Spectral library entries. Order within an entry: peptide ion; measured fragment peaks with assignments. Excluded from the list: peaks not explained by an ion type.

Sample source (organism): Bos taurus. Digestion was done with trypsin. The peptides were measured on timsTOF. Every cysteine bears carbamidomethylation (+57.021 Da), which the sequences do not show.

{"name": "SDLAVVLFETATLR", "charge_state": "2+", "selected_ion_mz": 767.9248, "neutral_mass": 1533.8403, "Mz": [316.152, 369.176, 372.220, 387.183, 389.244, 458.258, 468.247, 486.252, 489.268, 561.332, 585.318, 680.397, 690.367, 837.441, 950.522, 1049.599, 1148.672], "height": [0.166, 0.067, 0.077, 0.102, 0.054, 0.079, 0.053, 0.469, 0.063, 0.189, 0.327, 0.099, 0.167, 0.691, 0.939, 1.000, 0.196], "annotation": ["b3", "b4-H2O", "y3-NH3", "b4", "y3", "a5", "b5-H2O", "b5", "internal-VLFE", "y5", "b6", "b7-H2O", "y6", "y7", "y8", "y9", "y10"]}
Reliability: almost certain, 99%